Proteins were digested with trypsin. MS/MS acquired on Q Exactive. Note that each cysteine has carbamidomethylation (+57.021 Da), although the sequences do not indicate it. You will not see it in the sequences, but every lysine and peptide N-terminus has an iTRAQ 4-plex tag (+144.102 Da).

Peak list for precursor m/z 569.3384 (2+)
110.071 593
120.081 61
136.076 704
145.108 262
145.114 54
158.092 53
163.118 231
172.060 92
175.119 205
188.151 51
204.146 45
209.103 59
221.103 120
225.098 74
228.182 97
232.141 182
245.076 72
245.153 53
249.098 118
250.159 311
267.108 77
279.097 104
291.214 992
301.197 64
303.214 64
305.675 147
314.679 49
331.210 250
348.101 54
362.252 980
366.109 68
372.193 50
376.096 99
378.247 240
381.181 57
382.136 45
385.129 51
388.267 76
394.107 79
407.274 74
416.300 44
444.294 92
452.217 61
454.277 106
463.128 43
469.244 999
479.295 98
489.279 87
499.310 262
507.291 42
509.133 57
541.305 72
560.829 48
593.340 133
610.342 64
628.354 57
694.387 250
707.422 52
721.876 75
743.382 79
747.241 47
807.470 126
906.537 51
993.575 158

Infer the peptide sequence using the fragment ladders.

Precursor m/z 569.3384, charge 2+, neutral mass 1136.662 Da.

Here is the y series, read from the C-terminus and starting from water plus a proton (19.018):
y1 291.214: +272.196 = K(+144.10)
y2 378.247: +87.033 = S
y3 479.295: +101.048 = T
y4 593.340: +114.045 = N
y5 694.387: +101.047 = T
y6 807.470: +113.083 = L/I
y7 906.537: +99.067 = V
End of the y ladder to MH+: 231.13 = S with the terminal +144.10

b series, N-terminal end first, starting from the mass of a proton (1.007):
b1 232.141: +231.134 = S with the terminal +144.10
b2 331.210: +99.069 = V
b3 444.294: +113.084 = L/I

Calculated mass 1136.664 Da; matched peptide SVITNTSK. These steps cannot tell L from I.

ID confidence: almost certain
Peak labels: 291.214 is y1 | 378.247 is y2 | 479.295 is y3 | 593.340 is y4 | 694.387 is y5 | 807.470 is y6 | 906.537 is y7 | 232.141 is b1 | 331.210 is b2 | 444.294 is b3 | 204.146 is a1 | 303.214 is a2 | 416.300 is a3 | 560.829 is p-NH3^2 | 145.108 is intact tag